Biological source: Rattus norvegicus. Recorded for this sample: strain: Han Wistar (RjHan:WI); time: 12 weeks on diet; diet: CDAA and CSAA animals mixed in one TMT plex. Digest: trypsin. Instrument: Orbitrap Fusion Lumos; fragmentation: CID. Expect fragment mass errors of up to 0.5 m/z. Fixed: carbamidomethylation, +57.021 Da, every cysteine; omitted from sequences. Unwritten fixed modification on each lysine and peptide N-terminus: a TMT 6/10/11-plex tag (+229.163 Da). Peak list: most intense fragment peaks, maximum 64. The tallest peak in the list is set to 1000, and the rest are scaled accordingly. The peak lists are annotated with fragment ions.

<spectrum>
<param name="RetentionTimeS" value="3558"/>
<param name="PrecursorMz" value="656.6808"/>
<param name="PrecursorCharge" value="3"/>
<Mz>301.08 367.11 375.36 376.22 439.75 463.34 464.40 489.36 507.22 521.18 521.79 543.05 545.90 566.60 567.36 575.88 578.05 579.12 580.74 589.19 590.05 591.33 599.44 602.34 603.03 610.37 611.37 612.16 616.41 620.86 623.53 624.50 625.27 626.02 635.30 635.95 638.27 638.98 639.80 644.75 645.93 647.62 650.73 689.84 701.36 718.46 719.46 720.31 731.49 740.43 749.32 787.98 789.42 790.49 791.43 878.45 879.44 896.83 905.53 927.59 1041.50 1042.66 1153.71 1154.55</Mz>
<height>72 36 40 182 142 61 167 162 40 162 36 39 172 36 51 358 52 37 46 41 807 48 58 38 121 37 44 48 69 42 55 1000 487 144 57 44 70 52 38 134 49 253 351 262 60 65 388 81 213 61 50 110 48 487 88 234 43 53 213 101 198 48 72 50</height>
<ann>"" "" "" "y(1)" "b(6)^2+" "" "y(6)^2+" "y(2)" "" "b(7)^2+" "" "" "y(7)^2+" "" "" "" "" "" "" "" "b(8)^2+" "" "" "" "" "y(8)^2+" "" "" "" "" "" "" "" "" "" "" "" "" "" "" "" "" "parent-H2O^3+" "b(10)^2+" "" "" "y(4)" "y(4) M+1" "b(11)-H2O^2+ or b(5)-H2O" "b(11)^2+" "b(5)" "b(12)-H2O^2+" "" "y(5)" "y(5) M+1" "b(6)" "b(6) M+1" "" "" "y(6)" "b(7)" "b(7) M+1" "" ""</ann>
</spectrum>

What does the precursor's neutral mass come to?
(m/z − 1.00728) × 3 = 1967.021 Da.

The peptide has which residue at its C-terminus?
K, that is, lysine.

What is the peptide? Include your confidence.
SHGTHEYHAETIK
Match confidence: 99%

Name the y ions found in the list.
y1, y2, y4, y5, y6, y7 and y8.

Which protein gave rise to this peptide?
Pyruvate kinase PKM (Pkm, P11980), residues 77 to 89 (other genes whose proteins hold it: 4).

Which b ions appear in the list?
b5, b6, b7, b8, b10 and b11.

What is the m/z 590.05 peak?
m/z: 590.05 | Ion: b(8)^2+ | Description: the first 8 residues (SHGTHEYH), charge 2+